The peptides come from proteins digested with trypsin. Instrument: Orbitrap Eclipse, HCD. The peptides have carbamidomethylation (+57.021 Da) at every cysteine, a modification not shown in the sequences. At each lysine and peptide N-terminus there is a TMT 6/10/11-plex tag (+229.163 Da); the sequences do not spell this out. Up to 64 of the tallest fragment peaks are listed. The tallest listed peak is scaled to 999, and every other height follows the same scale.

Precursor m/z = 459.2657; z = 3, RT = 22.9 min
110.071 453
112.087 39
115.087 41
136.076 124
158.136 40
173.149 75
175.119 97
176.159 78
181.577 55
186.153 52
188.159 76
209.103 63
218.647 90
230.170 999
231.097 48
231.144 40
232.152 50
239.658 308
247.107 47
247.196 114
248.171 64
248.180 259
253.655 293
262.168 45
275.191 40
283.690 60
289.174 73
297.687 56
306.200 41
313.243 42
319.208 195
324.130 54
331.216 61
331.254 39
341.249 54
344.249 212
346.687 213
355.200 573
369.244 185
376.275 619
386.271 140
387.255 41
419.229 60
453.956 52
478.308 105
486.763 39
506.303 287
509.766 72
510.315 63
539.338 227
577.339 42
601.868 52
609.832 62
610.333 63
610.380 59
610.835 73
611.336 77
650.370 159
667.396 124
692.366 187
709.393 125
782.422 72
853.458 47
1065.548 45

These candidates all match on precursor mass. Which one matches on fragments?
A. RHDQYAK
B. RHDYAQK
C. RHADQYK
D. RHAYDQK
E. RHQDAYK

It's C: RHADQYK. Per candidate, the matched b and y ions number 5 for A, 4 for B, 11 for C, 6 for D and 7 for E.

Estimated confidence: 99%
What each peak is: 376.28 is y1, 539.34 is y2, 667.40 is y3, 782.42 is y4, 853.46 is y5, 386.27 is b1, 262.17 is b2++, 297.69 is b3++, 709.39 is b4, 355.20 is b4++, 419.23 is b5++, 650.37 is y3-NH3, 486.76 is y6-H2O++, 506.30 is b2-NH3, 253.66 is b2-NH3++, 577.34 is b3-NH3, 289.17 is b3-NH3++, 692.37 is b4-NH3, 346.69 is b4-NH3++, 209.10 is int(HA), 324.13 is int(HAD), 110.07 is imm(H), 112.09 is imm(R-NH3), 136.08 is imm(Y), 230.17 is tag ion